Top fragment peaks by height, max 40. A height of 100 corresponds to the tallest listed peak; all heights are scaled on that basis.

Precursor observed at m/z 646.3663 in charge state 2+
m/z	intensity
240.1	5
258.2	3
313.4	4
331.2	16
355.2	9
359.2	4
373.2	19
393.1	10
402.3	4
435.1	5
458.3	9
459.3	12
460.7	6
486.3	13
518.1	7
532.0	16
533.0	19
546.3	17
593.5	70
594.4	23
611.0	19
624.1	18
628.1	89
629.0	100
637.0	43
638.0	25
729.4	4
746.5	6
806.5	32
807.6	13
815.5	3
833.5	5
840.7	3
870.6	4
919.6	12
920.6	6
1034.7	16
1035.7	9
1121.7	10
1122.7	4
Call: [Carbamidomethyl]-LSDIFLSKPSK, high
Formula: C59H98N14O18
Calculated mass: 1290.7184 Da
Precursor error: -0.2 ppm
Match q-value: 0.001
Protein match: Transcription regulatory protein SNF2 (SNF2, P22082)
Position in protein: 1572-1582
Taxon: Saccharomyces cerevisiae
Peak identities: 240.1 b2-H2O, 258.2 b2, 313.4 y3-H2O, 331.2 y3, 355.2 b3-H2O, 373.2 b3, 458.3 a4, 459.3 y4, 486.3 b4, 518.1 y9++, 546.3 y5, 637.0 precursor-H2O++, 746.5 b6, 806.5 y7, 807.6 y7 isotope, 815.5 b7-H2O, 833.5 b7, 919.6 y8, 920.6 y8 isotope, 1034.7 y9, 1035.7 y9 isotope, 1121.7 y10, 1122.7 y10 isotope

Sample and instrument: The sample is from Saccharomyces cerevisiae. Sample details: material: Snf2-GFP affinity purification; extract: GFP nanobody pull-down, in-gel trypsin digest. Digestion of the proteins employed trypsin. Instrument: Orbitrap Fusion. MS2 resolution: low (0.5 m/z tolerance).